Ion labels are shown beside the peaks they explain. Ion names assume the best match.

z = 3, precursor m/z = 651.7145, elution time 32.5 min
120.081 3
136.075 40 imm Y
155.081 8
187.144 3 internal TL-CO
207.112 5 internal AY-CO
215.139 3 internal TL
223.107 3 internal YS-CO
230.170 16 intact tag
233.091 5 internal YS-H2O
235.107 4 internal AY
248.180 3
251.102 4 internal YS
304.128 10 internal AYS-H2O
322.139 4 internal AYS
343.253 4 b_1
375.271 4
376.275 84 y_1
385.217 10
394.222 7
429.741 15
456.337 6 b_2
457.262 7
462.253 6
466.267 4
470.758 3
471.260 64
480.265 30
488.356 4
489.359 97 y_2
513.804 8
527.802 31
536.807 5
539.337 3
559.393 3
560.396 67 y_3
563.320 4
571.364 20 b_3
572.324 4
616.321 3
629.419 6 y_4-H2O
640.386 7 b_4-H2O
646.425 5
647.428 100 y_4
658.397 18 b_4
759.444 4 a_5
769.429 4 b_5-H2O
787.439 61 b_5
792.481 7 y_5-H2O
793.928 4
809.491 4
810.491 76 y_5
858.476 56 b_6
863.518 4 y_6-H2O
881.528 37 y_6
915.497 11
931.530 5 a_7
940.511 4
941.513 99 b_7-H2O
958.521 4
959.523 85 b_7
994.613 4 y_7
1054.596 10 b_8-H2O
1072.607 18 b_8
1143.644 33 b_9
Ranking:
* [TMT6plex]-LLDSEATLAYSALK[TMT6plex] (almost certain)
Modified residues: a TMT 6/10/11-plex tag on the N-terminus and a TMT 6/10/11-plex tag on K14
Formula: C83[13C]8H151N17[15N]2O27
Precursor mass error: -1.0 ppm
Bond coverage: 13 of 13
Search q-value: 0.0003
Source protein: Golgi SNAP receptor complex member 1 (CTHT_0009630, G0S0D5)
Taxon: Chaetomium thermophilum
Neutral mass: 1952.122 Da

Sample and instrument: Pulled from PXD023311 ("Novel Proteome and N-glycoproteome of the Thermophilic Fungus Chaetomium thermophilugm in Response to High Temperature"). Source organism: Thermochaetoides thermophila. Conditions of this sample: strain: CGMCC 3.17990; material: mycelium; medium: CCM medium; time: 3 days growth; temperature: 30, 50 and 55 °C mixed in one TMT set; fraction: 8. The digest was prepared with trypsin. Instrument: Q Exactive Plus (fragmentation by HCD).